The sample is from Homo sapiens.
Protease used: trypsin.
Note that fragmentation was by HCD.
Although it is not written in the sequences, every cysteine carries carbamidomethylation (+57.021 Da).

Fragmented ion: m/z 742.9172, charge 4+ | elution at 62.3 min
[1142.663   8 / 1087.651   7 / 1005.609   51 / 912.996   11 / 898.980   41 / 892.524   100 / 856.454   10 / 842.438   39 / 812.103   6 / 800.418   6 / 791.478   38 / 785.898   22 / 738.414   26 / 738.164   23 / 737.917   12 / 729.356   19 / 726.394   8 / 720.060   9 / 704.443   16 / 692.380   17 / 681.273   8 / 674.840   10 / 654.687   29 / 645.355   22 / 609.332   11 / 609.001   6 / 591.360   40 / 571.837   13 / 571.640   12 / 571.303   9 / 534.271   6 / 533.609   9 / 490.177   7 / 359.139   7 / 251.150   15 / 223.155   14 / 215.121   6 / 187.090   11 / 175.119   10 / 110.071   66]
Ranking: {"MISGMYLGEIVRHILLHLTSLGVLFR": "90%"}
Formula: C137H226N36O33S2; Theoretical neutral mass: 2967.6554 Da; Precursor mass error: -5.3 ppm; Share of listed intensity explained: 51%; Backbone bonds with an ion: 7 of 25; Source protein: Hexokinase-3 (HK3, P52790); Protein positions: 750-775; Taxon: Homo sapiens; Precursor neutral mass: 2967.640 Da
Fragment matches:
[1142.663   8 y10 / 1087.651   7 none / 1005.609   51 y9 / 912.996   11 none / 898.980   41 none / 892.524   100 y8 / 856.454   10 none / 842.438   39 none / 812.103   6 none / 800.418   6 none / 791.478   38 y7 / 785.898   22 none / 738.414   26 precursor-18^4 / 738.164   23 none / 737.917   12 none / 729.356   19 none / 726.394   8 none / 720.060   9 none / 704.443   16 y6 / 692.380   17 none / 681.273   8 none / 674.840   10 none / 654.687   29 none / 645.355   22 none / 609.332   11 none / 609.001   6 none / 591.360   40 y5 / 571.837   13 y10^2 / 571.640   12 none / 571.303   9 none / 534.271   6 none / 533.609   9 none / 490.177   7 none / 359.139   7 none / 251.150   15 internal-HI / 223.155   14 internal-HI-28 / 215.121   6 none / 187.090   11 none / 175.119   10 y1 / 110.071   66 imm H]